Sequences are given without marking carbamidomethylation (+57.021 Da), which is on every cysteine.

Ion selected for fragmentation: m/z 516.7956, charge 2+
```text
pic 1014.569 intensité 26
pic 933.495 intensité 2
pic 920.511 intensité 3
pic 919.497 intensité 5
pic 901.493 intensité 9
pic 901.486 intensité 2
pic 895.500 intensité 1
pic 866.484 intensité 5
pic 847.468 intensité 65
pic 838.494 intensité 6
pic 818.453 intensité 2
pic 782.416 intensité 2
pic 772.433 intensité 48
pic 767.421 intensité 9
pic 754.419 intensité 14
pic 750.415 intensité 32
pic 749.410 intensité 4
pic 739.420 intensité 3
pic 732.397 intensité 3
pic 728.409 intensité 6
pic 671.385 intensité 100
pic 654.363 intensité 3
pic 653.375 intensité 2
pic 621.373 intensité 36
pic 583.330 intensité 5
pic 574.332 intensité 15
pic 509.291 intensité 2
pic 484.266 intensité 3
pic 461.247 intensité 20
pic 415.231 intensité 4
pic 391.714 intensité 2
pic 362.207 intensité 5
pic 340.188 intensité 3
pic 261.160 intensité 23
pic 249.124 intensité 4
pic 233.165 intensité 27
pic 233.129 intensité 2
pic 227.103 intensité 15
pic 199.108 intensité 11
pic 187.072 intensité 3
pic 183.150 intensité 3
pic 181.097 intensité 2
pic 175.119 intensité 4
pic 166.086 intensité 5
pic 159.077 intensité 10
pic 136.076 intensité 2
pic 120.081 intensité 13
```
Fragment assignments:
  120.081 F immonium
  159.077 int. GT
  175.119 y1
  181.097 int. TP-H2O
  199.108 int. TP
  233.165 a2
  249.124 int. FT
  261.160 b2
  362.207 b3
  461.247 y4
  574.332 y5
  653.375 y6-H2O
  654.363 y6-NH3
  671.385 y6
  754.419 y7-H2O
  772.433 y7
  901.486 y8-H2O
  919.497 y8
First choice: LFTPLGTQR
Confidence: 0.99
PTMs: none
Intensity explained: 54%
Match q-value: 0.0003
Protein match: WD repeat and HMG-box DNA-binding protein 1 (LOC113502160, A0A7E5WFA3)
Organism: Trichoplusia ni
Measured neutral mass: 1031.577 Da
Order taken from the database: G6-Q8

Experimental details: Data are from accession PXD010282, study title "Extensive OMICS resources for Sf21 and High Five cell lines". Species in the dataset: Spodoptera frugiperda and Trichoplusia ni. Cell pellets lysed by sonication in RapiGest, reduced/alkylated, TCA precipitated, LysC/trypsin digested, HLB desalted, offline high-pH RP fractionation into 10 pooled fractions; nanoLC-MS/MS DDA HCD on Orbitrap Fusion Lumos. Recorded for this sample: strain: High Five; material: cells; extract: tryptic peptides, high pH reversed-phase prefractionated; method: MaxQuant Andromeda peak list, HCD FTMS. Cleavage enzyme: trypsin. Fragment m/z values are singly charged equivalents where a charge could be assigned, and as recorded otherwise.